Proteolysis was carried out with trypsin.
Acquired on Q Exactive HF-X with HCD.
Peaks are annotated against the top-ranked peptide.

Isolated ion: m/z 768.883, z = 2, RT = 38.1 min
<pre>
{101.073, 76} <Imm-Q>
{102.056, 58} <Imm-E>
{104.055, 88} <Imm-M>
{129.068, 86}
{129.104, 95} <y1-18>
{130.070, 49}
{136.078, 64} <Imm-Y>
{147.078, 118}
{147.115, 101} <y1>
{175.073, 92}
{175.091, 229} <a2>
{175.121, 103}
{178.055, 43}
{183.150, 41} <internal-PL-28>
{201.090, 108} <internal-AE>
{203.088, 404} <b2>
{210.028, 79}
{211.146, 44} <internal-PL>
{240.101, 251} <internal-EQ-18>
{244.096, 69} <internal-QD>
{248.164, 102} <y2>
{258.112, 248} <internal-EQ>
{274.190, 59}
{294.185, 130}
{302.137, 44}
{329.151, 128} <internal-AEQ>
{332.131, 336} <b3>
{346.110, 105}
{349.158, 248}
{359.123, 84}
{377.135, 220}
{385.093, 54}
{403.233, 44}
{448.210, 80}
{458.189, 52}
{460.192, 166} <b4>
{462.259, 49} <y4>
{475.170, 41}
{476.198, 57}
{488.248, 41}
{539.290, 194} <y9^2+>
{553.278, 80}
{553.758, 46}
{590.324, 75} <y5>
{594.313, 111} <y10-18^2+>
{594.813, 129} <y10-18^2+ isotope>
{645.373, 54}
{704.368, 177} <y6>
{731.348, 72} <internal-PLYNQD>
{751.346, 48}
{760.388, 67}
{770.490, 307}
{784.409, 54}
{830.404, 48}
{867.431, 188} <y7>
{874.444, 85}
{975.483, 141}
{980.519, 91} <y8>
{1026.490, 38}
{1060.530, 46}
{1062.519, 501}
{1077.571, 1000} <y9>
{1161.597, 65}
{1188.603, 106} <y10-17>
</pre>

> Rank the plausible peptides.
MAEQPLYNQDVTK [secure]